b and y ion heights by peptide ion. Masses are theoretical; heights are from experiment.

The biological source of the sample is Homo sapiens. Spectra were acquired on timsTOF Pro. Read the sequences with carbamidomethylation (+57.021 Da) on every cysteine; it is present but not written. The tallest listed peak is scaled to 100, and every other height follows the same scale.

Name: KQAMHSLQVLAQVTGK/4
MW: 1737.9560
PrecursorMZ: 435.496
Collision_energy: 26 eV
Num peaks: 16
298.652 36 b5++
305.182 100 y3
342.168 53 b6++
398.710 44 b7++
404.250 43 y4
462.740 51 b8++
512.274 29 b9++
532.309 32 y5
596.297 31 b5
603.346 47 y6
604.334 22 b11++
683.329 22 b6
768.422 31 b14++
796.413 34 b7
924.472 28 b8
1023.540 10 b9

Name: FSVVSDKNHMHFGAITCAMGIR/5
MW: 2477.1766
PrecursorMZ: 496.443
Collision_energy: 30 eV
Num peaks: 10
235.108 57 b2
334.176 47 b3
345.224 100 y3
433.245 76 b4
476.265 84 y4
547.302 77 y5
707.333 47 y6
779.367 18 b14++
835.909 74 b15++
1014.500 21 b9

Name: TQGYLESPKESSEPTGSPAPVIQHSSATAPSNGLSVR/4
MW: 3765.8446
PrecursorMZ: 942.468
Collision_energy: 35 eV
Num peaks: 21
450.198 62 b4
563.282 91 b5
692.325 80 b6
718.831 96 b13++
767.357 90 b14++
779.357 43 b7
812.924 77 y16++
817.881 61 b15++
829.453 34 y8
846.392 53 b16++
876.410 41 b8
889.908 80 b17++
900.490 51 y9
910.984 100 y18++
995.029 93 y20++
1001.537 67 y10
1038.545 99 y21++
1117.580 44 y23++
1159.607 67 y12
1166.106 73 y24++
1304.630 69 b25++

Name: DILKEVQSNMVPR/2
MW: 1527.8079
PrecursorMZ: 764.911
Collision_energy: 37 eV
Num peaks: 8
371.240 91 y3
502.281 67 y4
698.408 100 b6
703.356 74 y6
831.414 70 y7
930.483 27 y8
1059.525 81 y9
1257.651 41 b11

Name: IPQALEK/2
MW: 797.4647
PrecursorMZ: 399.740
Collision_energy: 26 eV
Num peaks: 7
276.155 33 y2
339.203 5 b3
389.239 56 y3
410.240 44 b4
460.277 61 y4
588.335 73 y5
685.388 100 y6

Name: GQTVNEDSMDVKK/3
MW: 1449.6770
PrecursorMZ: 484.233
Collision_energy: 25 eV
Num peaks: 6
287.135 58 b3
354.191 100 y6++
489.303 21 y4
582.782 68 y10++
707.376 47 y6
822.403 77 y7

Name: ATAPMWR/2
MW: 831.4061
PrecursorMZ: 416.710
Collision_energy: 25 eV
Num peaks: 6
244.129 58 b3
361.198 39 y2
492.239 44 y3
589.292 100 y4
660.329 79 y5
761.376 36 y6

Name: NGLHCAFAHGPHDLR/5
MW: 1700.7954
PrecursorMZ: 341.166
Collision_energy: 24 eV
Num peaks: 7
288.203 100 y2
403.230 45 y3
416.215 99 y7++
540.289 58 y4
637.342 50 y5
694.363 61 y6
831.422 53 y7

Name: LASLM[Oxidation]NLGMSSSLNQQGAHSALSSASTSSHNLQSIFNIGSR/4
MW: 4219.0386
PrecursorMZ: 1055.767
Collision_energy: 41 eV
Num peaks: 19
319.172 61 y3
385.245 76 b4
511.275 49 y9++
532.280 80 b5
546.299 96 y5
646.323 74 b6
693.368 100 y6
736.884 79 y13++
759.407 40 b7
816.428 62 b8
893.484 83 y8
947.469 62 b9
1021.543 38 y9
1022.483 55 b20++
1034.501 73 b10
1053.532 97 y20++
1089.051 37 y21++
1121.533 82 b11
1248.670 54 y11

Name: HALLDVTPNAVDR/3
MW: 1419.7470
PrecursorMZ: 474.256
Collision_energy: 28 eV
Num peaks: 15
209.103 20 b2
322.187 62 b3
336.177 41 y6++
386.701 40 y7++
389.214 53 y3
424.237 30 b8++
435.271 46 b4
460.251 39 y4
550.291 46 y10++
550.298 100 b5
574.294 78 y5
649.367 63 b6
671.347 84 y6
750.414 36 b7
772.395 16 y7

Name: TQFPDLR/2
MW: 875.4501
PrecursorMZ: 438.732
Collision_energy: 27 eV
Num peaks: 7
288.203 43 y2
377.182 36 b3
403.230 31 y3
474.235 62 b4
500.283 32 y4
647.351 100 y5
775.410 37 y6

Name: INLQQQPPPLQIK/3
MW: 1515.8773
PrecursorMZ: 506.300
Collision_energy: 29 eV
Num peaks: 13
228.134 39 b2
299.700 46 y5++
341.218 78 b3
348.226 72 y6++
388.255 19 y3
396.753 61 y7++
469.277 27 b4
501.340 31 y4
597.336 44 b5
598.392 32 y5
695.445 100 y6
725.394 9 b6
792.498 91 y7

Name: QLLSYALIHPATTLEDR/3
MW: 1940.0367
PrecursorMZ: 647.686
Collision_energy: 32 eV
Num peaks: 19
290.146 69 y2
355.234 50 b3
451.733 44 y8++
520.262 51 y9++
520.300 60 b9++
532.273 42 y4
633.320 34 y5
633.346 40 y11++
668.865 85 y12++
734.368 40 y6
750.396 48 y13++
793.912 45 y14++
805.405 46 y7
826.456 15 b15++
850.454 15 y15++
902.458 100 y8
906.996 11 y16++
1039.517 52 y9
1152.601 22 y10

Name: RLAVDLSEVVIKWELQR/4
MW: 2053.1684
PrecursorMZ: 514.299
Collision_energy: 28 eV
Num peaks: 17
341.230 42 b3
440.298 47 b4
486.785 35 y7++
536.319 51 y8++
545.304 34 y4
555.325 81 b5
585.853 57 y9++
650.375 41 y10++
668.409 35 b6
693.891 49 y11++
731.383 100 y5
755.441 56 b7
755.443 27 b13++
859.478 60 y6
884.484 15 b8
972.562 16 y7
983.552 27 b9